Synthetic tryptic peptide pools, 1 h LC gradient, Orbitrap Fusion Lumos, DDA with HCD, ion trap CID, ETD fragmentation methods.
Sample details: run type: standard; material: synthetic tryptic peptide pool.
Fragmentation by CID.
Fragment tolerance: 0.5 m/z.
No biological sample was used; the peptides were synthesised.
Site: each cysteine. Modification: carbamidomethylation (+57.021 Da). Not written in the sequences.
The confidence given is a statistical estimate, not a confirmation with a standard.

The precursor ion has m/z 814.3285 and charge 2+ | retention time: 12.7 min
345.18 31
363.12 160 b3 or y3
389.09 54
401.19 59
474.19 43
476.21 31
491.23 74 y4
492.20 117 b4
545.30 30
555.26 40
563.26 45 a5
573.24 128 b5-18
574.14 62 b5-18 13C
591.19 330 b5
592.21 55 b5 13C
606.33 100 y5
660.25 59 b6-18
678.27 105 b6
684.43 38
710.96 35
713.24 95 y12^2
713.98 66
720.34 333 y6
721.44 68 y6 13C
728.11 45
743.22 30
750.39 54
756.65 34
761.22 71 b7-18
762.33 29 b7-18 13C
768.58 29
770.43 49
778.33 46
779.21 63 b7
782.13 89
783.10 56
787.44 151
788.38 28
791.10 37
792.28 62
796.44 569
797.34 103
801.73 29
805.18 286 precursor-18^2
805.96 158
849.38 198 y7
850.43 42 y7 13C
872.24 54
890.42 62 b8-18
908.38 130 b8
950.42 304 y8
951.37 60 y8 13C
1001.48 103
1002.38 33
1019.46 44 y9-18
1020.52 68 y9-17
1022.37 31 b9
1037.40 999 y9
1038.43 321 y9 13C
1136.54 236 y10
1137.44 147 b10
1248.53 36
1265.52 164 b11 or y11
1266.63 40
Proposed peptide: DSCEVSTENDQSTR
Match confidence: very strong
Modifications: only the fixed ones | Elemental formula: C60H98N20O31S | Monoisotopic mass: 1626.6428 Da | Error: -0.2 ppm | Share of listed intensity explained: 69% | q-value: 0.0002 | Specificity: one end was not made by the enzyme | Stretches of unproven order: D1-S2, C3-E4, Q11-R14